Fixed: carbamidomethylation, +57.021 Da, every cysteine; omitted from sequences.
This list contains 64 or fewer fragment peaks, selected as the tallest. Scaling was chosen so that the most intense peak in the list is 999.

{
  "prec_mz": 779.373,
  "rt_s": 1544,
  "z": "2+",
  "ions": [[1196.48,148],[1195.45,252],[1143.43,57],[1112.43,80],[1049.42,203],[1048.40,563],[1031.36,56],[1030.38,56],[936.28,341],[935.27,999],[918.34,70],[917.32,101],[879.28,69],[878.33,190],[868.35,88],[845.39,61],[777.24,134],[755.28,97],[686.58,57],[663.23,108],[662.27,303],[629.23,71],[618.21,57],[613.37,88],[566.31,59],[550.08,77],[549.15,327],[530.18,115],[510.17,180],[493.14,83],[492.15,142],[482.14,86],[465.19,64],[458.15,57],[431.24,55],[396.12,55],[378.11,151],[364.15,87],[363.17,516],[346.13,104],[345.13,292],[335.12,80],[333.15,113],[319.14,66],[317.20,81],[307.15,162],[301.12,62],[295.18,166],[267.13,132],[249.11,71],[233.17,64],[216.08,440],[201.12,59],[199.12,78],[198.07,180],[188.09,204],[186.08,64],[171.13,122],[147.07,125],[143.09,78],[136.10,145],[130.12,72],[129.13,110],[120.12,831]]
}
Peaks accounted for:
935.27 → y9
120.12 → imm. F
1048.40 → y10
363.17 → b3
216.08 → b2
936.28 → y9 M+1
549.15 → y5
662.27 → y6
345.13 → b3-H2O
1195.45 → y11
188.09 → a2
878.33 → y8
198.07 → b2-H2O
510.17 → b4
307.15 → y2
378.11 → y3
1196.48 → y11 M+1
492.15 → y4 or b4-H2O
777.24 → y7
147.07 → y1
129.13 → y1-H2O
917.32 → y9-H2O
868.35 → a8
364.15 → b3 M+1
482.14 → a4
335.12 → a3
550.08 → y5 M+1
1031.36 → y10-NH3
1030.38 → y10-H2O
Top candidate: NTFFLGTDIGNACK
How sure: very high
Modifications: only the fixed ones | Calculated monoisotopic mass: 1556.7293 Da | Protein match: Cytokine-like nuclear factor N-PAC (Ndf, M9MRG2) | Protein positions: 472-485 | Species: Drosophila melanogaster | Observed mass: 1556.731 Da

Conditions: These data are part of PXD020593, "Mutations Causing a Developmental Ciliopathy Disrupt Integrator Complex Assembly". Species listed for the study: Drosophila melanogaster and Homo sapiens. The peptides result from digestion with trypsin. Which instrument? Orbitrap Fusion. Fragment masses are of low resolution, good to about 0.5 m/z.